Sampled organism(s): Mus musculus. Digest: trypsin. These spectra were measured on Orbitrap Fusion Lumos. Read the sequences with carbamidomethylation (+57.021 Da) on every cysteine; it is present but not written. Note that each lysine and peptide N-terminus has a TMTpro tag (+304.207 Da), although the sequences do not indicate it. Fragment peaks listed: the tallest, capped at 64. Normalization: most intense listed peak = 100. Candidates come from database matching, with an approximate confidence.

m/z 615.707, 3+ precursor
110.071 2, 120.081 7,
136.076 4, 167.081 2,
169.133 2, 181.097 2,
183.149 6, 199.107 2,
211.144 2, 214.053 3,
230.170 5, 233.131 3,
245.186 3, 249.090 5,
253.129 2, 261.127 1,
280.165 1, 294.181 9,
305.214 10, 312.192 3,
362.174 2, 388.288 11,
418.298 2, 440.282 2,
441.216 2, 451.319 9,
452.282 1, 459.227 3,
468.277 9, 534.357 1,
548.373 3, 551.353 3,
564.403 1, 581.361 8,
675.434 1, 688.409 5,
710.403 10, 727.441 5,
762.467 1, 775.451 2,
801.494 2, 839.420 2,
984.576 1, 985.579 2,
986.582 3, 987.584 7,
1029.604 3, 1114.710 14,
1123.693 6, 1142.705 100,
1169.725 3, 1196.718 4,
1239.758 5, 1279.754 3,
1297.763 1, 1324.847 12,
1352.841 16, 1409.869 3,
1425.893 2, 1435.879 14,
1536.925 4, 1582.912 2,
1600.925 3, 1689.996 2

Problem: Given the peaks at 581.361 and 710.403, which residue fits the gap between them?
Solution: The two peaks differ by 129.042; this matches glutamate (E), residue mass 129.043.

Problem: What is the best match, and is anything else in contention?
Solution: YLEKPITM[Oxidation]LL (0.99)

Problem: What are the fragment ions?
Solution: 245.186: y2, 468.277: b1, 581.361: b2, 710.403: b3, 1142.705: b4, 1239.758: b5, 1352.841: b6, 727.441: b7^2+, 1600.925: b8, 1435.879: b7-H2O, 1536.925: b8-CH4SO, 1582.912: b8-H2O, 440.282: a1, 1114.710: a4, 1324.847: a6, 183.149: int(PI-CO), 211.144: int(PI), 233.131: int(M[Oxidation]L-CO), 249.090: int(TM[Oxidation]), 261.127: int(M[Oxidation]L), 294.181: int(PIT-H2O), 312.192: int(PIT), 362.174: int(ITM[Oxidation]), 459.227: int(PITM[Oxidation]), 675.434: int(LEK), 136.076: Y immonium, 305.214: cleaved tag

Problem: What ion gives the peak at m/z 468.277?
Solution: m/z 468.277 represents b1, namely the first residue (Y), charge 1+.

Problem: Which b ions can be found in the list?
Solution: b1, b2, b3, b4, b5, b6, b7 and b8.

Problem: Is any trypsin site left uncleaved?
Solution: No missed sites.